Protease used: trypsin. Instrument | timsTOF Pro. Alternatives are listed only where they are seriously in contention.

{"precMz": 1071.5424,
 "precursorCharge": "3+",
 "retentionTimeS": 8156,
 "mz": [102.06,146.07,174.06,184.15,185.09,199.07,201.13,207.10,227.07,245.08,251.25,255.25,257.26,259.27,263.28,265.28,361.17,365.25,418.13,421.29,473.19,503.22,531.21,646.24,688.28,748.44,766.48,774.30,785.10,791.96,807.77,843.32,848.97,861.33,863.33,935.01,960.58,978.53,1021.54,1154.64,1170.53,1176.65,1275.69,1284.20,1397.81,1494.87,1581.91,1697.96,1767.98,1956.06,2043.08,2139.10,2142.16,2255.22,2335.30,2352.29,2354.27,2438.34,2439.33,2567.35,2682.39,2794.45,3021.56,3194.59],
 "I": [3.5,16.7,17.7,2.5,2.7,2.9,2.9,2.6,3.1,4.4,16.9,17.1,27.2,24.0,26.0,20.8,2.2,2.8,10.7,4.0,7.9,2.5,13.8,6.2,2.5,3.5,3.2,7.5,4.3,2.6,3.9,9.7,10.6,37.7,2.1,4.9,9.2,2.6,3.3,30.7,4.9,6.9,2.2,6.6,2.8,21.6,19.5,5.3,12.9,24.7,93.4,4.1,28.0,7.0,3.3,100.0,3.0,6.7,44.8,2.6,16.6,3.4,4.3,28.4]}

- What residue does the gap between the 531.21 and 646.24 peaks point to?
  The peaks are 115.03 apart, matching aspartate (D) with residue mass 115.03.

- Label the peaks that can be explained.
  102.06 imm(E) | 146.07 a1 | 174.06 b1 | 185.09 int SP | 245.08 int ED | 418.13 b3 | 473.19 int EDLD | 503.22 a4 | 531.21 b4 | 646.24 b5 | 766.48 y4 | 774.30 b6 | 843.32 b7-H2O | 848.97 y13²⁺ | 861.33 b7 | 935.01 y15²⁺ | 960.58 y6 | 978.53 y16²⁺ | 1170.53 b10 | 1176.65 y20²⁺ | 1275.69 y22-NH3²⁺ | 1284.20 y22²⁺ | 1397.81 y10 | 1494.87 y11 | 1581.91 y12 | 1767.98 y14 | 1956.06 y16 | 2043.08 y17 | 2142.16 y18 | 2255.22 y19 | 2352.29 y20 | 2439.33 y21 | 2567.35 y22 | 2682.39 y23 | 3021.56 y26-H2O

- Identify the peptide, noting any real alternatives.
  [+42.0106]-MEDLDQSPLVSSTADSPSRPPPPPAFK[+304.2071]
Assignment confidence: 0.99

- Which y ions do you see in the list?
  y4, y6, y10, y11, y12, y13, y14, y15, y16, y17, y18, y19, y20, y21, y22 and y23.